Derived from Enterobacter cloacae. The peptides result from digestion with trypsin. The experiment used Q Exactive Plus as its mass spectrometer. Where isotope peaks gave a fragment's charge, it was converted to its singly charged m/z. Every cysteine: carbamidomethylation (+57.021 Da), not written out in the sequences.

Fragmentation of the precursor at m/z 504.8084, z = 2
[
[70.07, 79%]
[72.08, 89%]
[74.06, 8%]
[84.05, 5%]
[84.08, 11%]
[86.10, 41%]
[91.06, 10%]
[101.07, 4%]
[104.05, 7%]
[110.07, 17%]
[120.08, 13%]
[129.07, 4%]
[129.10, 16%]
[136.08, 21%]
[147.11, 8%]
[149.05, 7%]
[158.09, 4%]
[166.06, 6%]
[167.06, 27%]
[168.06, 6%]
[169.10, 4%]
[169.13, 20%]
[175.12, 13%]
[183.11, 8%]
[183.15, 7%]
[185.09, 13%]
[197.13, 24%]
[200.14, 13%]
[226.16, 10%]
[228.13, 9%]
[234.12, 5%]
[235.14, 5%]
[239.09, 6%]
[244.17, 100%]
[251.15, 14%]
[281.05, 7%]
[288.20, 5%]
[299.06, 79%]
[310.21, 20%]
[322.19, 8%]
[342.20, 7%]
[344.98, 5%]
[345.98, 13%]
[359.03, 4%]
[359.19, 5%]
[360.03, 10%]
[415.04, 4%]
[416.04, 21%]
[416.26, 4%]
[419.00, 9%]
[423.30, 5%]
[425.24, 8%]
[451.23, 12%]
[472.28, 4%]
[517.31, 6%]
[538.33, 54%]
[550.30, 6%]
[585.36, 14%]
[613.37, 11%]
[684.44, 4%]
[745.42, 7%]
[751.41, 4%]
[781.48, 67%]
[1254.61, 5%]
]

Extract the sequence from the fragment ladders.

The neutral mass is 1007.602 Da for the 2+ precursor at m/z 504.8084.

y ions: C-terminus first, starting mass water plus a proton (19.018):
y1 147.11: +128.09 = K
y2 244.17: +97.06 = P
y3 359.19: +115.02 = D
y4 472.28: +113.09 = L/I
y5 585.36: +113.08 = L/I
y7 781.48: +196.12 = a gap that fits P + V (order open)
Remaining mass between the last y ion and MH+: 227.13 = a gap that fits A + R, or L/I + N, or Q + V (order open)

b-ion ladder, read starting at the N-terminus, from a single proton (1.007):
b ion 129.07: +128.06 = a gap that fits Q, or A + G (order open)
b ion 228.13: +99.06 = V

Combined: (128.06 Da)V(196.12 Da)LLDPK. These steps give only the mass of each gap. Mass does not tell L from I, so L stands for either.

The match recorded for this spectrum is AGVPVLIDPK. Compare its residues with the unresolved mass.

- AG: calculated 128.059, observed 128.06
- PV: calculated 196.121, observed 196.12
Peptide mass: 1007.602 Da (calculated).

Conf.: 99%
Annotated peaks: imm. P = 70.07, imm. V = 72.08, imm. K-NH3 = 84.08, imm. L/I = 86.10, a2 = 101.07, b2 = 129.07, y1-H2O = 129.10, y1 = 147.11, internal-VP-CO = 169.13, internal-VP = 197.13, a3 = 200.14, y2-H2O = 226.16, b3 = 228.13, y2 = 244.17, internal-PVL = 310.21, internal-LID = 342.20, y3 = 359.19, internal-PVLI = 423.30, y4 = 472.28, internal-PVLID = 538.33, y5 = 585.36, y7 = 781.48